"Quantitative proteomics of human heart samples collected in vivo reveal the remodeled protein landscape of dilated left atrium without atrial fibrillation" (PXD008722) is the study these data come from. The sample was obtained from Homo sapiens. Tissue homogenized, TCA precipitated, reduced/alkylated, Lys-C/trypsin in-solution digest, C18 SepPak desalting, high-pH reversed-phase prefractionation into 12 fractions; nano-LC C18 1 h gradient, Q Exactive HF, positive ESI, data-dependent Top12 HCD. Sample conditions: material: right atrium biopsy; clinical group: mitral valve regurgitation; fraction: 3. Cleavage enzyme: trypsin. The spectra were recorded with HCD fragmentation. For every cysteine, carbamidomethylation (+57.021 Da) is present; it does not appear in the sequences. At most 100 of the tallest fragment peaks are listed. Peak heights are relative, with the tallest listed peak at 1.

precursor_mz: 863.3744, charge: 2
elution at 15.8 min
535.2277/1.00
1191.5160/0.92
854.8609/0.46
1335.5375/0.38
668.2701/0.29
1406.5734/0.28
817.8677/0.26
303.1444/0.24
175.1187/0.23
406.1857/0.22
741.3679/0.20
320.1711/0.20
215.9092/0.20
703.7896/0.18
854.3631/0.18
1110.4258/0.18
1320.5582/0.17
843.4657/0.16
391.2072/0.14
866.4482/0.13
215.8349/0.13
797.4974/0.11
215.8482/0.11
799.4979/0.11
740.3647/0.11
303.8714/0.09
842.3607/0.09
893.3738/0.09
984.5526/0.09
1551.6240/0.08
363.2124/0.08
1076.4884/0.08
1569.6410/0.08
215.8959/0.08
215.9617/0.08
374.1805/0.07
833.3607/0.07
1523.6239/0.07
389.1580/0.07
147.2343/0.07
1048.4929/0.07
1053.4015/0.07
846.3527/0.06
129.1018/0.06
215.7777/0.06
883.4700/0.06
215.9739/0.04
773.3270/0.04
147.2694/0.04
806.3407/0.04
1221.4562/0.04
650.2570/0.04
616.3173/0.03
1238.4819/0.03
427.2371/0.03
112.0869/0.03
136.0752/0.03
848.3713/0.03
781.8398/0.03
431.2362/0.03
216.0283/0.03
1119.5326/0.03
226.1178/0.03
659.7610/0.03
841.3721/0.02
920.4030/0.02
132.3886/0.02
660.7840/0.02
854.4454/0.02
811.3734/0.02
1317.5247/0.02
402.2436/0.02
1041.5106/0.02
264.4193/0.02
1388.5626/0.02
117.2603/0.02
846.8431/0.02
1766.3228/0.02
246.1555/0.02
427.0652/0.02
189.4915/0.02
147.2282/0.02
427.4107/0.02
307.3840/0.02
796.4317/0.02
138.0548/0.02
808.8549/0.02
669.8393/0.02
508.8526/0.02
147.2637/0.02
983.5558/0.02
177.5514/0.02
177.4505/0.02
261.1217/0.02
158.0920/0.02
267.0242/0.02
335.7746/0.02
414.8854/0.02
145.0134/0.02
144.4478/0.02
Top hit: YRAPQGCSGVDECAR, 99%
PTMs: only the fixed ones
Molecular formula: C68H108N24O25S2
Precursor neutral mass: 1724.734 Da
Fragment ions: [(175.1187, "y(1)"), (246.1555, "y(2)"), (406.1857, "y(3)"), (535.2277, "y(4)"), (650.2570, "y(5)"), (806.3407, "y(7)"), (893.3738, "y(8)"), (1053.4015, "y(9)"), (1110.4258, "y(10)"), (1238.4819, "y(11)"), (1335.5375, "y(12)"), (668.2701, "y(12)^2+"), (1406.5734, "y(13)"), (703.7896, "y(13)^2+"), (781.8398, "y(14)^2+"), (320.1711, "b(2)"), (391.2072, "b(3)"), (616.3173, "b(5)"), (833.3607, "b(7)"), (920.4030, "b(8)"), (1076.4884, "b(10)"), (1191.5160, "b(11)"), (1320.5582, "b(12)"), (660.7840, "b(12)^2+"), (1551.6240, "b(14)"), (158.0920, "y(1)-NH3"), (389.1580, "y(3)-NH3"), (1221.4562, "y(11)-NH3"), (1317.5247, "y(12)-H2O"), (659.7610, "y(12)-NH3^2+"), (1388.5626, "y(13)-H2O"), (773.3270, "y(14)-NH3^2+"), (303.1444, "b(2)-NH3"), (374.1805, "b(3)-NH3"), (363.2124, "a(3)"), (1048.4929, "a(10)"), (1523.6239, "a(14)"), (854.3631, "precursor-H2O^2+"), (854.8609, "precursor-NH3^2+"), (226.1178, "PQ internal"), (112.0869, "R-NH3 immonium"), (136.0752, "Y immonium")]